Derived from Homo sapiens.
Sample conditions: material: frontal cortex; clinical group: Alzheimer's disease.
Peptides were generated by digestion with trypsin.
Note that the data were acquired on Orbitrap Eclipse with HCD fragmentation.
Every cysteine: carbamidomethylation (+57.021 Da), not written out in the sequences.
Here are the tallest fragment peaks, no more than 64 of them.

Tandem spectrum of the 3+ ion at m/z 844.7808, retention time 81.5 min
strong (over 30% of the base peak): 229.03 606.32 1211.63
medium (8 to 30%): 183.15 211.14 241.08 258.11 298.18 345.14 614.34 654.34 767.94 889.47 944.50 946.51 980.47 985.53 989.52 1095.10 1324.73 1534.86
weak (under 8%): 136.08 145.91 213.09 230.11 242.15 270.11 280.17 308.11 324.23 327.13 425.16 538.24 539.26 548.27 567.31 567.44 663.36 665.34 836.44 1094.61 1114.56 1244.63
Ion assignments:
y6: 614.34
y10: 985.53
y12: 1211.63
y12(2+): 606.32
y13: 1324.73
y15: 1534.86
y15(2+): 767.94
y18(2+): 889.47
y20(2+): 989.52
y22(2+): 1094.61
b2: 258.11
b3: 345.14
y13-NH3(2+): 654.34
b2-NH3: 241.08
b3-H2O: 327.13
b4-NH3: 425.16
b5-NH3: 538.24
b10-H2O: 980.47
a2: 230.11
PL-CO internal: 183.15
PL internal: 211.14
DP internal: 213.09
LGA internal: 242.15
SPL internal: 298.18
PLL internal: 324.23
Suggested sequence: QESPLSLGADPLLPEGASRPPVSSK - probable, 90%
Mods: none; Formula: C110H182N30O38; Precursor error: -1.0 ppm; Explained intensity: 71%; Backbone bonds with an ion: 9 of 24; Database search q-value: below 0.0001; Protein: Microtubule-associated serine/threonine-protein kinase 1 (MAST1, Q9Y2H9); Protein positions: 1334-1358; Protein's organism: Homo sapiens; Neutral mass: 2531.321 Da